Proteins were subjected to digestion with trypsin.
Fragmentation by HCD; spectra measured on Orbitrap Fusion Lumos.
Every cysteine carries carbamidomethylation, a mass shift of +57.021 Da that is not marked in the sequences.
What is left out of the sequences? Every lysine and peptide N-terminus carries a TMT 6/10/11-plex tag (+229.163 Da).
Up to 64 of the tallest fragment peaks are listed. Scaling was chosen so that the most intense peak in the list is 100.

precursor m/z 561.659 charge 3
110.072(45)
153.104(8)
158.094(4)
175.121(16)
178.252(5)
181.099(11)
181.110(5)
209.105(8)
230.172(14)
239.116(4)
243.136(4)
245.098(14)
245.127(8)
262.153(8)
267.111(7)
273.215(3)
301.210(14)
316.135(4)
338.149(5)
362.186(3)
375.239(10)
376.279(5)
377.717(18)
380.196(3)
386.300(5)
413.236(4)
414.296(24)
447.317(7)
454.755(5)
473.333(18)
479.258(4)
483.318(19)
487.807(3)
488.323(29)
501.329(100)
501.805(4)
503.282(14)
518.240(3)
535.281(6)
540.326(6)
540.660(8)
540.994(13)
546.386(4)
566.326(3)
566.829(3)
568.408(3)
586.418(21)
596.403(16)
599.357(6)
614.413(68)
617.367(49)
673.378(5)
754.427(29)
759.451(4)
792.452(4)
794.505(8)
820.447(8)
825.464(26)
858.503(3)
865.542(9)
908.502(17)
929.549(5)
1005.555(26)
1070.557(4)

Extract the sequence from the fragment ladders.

The neutral mass calculated from the precursor m/z 561.659 and charge 3+ is 1681.955 Da.

In the y series, reading runs from the C-terminus and begins at water plus a proton (19.018):
y1 175.121: +156.103 = R
y2 262.153: +87.032 = S
y3 375.239: +113.086 = L/I
y4 488.323: +113.084 = L/I
y5 617.367: +129.044 = E
y6 754.427: +137.060 = H
y7 825.464: +71.037 = A
From the last y ion to the whole peptide (MH+): 857.50 = an unread stretch

Reading the b ions from the N-terminus, with a proton (1.007) as the start:
b1 301.210: +300.203 = A with the terminal +229.16
b2 414.296: +113.086 = L/I
b3 501.329: +87.033 = S
b4 614.413: +113.084 = L/I
b6 858.503: +244.090 = perhaps M(+15.99) + P (order unknown)
b7 929.549: +71.046 = A

From these steps alone: ALSL(244.090 Da)AHELLSR. L stands for leucine or isoleucine, which have the same mass.

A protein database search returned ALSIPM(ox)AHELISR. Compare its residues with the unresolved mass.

244.090 Da is PM(ox), whose residues add up to 244.088.
The peptide's calculated mass is 1681.939 Da.

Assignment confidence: 0.99
What each peak is:
110.072: imm(H)
158.094: y1-17
175.121: y1
181.110: internal AH-28
209.105: internal AH
230.172: whole tag
239.116: internal HE-28
243.136: internal EL
245.098: internal PM(ox)
245.127: y2-17
262.153: y2
267.111: internal HE
273.215: a1
301.210: b1
316.135: internal PM(ox)A
338.149: internal AHE
362.186: internal HEL-18
375.239: y3
377.717: y6^2
380.196: internal HEL
386.300: a2
413.236: y7^2
414.296: b2
473.333: a3
483.318: b3-18
488.323: y4
501.329: b3
503.282: y9-64^2
535.281: y9^2
540.326: precursor-64^3
540.660: precursor-64^3 isotope
540.994: precursor-64^3 2nd isotope
586.418: a4
596.403: b4-18
599.357: y5-18
614.413: b4
617.367: y5
754.427: y6
794.505: b6-64
825.464: y7
858.503: b6
865.542: b7-64
908.502: y8-64
929.549: b7
1005.555: y9-64